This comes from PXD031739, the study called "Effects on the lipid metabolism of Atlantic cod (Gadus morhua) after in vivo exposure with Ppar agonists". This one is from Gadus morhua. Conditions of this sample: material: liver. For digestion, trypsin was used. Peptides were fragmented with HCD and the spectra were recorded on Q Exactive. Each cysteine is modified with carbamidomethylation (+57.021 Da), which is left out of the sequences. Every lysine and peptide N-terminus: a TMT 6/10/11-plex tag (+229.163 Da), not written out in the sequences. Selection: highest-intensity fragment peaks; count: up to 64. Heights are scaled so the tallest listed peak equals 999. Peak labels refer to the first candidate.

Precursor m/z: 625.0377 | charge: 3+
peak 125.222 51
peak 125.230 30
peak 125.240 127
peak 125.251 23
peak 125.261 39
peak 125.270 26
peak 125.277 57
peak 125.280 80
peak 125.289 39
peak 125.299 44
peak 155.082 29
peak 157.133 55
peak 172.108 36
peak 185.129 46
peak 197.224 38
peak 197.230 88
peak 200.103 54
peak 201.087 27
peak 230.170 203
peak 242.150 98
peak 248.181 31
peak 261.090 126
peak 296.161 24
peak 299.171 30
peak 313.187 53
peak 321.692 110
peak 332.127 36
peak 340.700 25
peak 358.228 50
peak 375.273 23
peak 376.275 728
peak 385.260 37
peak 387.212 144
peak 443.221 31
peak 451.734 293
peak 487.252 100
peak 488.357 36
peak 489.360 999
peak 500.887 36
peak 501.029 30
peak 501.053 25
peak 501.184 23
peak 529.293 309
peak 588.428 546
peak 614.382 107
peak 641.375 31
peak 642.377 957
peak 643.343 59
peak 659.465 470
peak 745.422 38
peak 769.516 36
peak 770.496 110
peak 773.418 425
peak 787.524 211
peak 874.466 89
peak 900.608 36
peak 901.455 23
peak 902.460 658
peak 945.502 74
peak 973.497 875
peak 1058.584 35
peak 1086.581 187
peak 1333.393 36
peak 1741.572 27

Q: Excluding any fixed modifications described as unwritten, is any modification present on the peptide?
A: No reportable modification.

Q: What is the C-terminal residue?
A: K = lysine.

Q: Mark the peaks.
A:
376.28 → y1
489.36 → y2
588.43 → y3
659.47 → y4
787.52 → y5
900.61 → y6
358.23 → b1
529.29 → b3
642.38 → b4
773.42 → b5
902.46 → b6
973.50 → b7
1086.58 → b8
770.50 → y5-NH3
614.38 → a4
745.42 → a5
874.47 → a6
945.50 → a7
1058.58 → a8
157.13 → internal-AL-CO
172.11 → internal-QA-CO
185.13 → internal-AL
200.10 → internal-QA
201.09 → internal-EA
242.15 → internal-LQ
261.09 → internal-ME
299.17 → internal-QAV
313.19 → internal-ALQ
332.13 → internal-MEA
230.17 → intact tag

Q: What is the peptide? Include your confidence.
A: QGNLMEALQAVLK
Certainty: 0.99